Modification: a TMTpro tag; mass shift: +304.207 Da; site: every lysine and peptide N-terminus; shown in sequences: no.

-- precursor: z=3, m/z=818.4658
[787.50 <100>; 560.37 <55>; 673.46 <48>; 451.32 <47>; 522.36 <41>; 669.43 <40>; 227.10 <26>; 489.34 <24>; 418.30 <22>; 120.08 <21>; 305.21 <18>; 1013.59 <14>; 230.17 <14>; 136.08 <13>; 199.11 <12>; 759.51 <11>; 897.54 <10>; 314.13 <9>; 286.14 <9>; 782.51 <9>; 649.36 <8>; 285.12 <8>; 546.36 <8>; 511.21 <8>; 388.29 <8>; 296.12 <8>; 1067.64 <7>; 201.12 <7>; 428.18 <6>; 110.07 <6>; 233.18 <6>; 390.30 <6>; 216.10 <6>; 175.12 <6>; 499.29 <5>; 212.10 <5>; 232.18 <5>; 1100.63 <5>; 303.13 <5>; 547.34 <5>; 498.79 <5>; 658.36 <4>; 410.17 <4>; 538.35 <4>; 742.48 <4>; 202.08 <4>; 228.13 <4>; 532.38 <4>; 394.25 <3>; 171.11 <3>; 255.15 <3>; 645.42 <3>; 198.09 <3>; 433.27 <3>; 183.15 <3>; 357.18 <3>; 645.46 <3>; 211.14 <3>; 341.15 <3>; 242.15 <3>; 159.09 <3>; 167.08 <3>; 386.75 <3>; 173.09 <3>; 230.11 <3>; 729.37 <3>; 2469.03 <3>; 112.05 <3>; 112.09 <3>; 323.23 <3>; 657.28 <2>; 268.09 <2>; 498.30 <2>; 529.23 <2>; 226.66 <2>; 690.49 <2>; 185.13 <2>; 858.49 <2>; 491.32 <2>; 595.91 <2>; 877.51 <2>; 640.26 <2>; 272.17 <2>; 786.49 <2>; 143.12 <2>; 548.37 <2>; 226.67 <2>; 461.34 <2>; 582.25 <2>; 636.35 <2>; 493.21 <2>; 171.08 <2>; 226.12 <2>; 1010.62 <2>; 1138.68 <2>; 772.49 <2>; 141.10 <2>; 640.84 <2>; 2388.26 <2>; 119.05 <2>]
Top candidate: LAALNPESNTAGLDIFAK, 0.99
PTMs: only the fixed ones; Molecular formula: C98[13C]14H183N23[15N]4O33; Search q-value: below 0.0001; Precursor neutral mass: 2452.376 Da
Ions assigned:
b5 787.50
b3 560.37
b4 673.46
y1 451.32
y2 522.36
y3 669.43
internal PE 227.10
b2 489.34
b1 418.30
immonium F 120.08
intact tag 305.21
b7 1013.59
internal PE-CO 199.11
a5 759.51
y5 897.54
internal PES 314.13
internal GLD 286.14
y4 782.51
internal SNT-H2O 285.12
internal PES-H2O 296.12
y7 1067.64
internal NPES 428.18
a1 390.30
internal NT 216.10
internal NP 212.10
b8 1100.63
internal SNT 303.13
internal SN 202.08
internal LN 228.13
a3 532.38
internal GL 171.11
internal NT-H2O 198.09
internal AGLD 357.18
a4 645.46
internal NPE 341.15
internal AGL 242.15
internal TA 173.09
internal TAG 230.11
internal PESNT 529.23
internal AL 185.13
internal GL-CO 143.12
a2 461.34
y6 1010.62
y8 1138.68

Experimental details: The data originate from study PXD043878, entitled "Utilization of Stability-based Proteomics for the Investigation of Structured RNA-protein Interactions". Sample from Homo sapiens. Sample conditions: strain: LNCaP; material: nuclear lysate. Digestion enzyme: trypsin. Data were collected with HCD fragmentation on Orbitrap Exploris 480.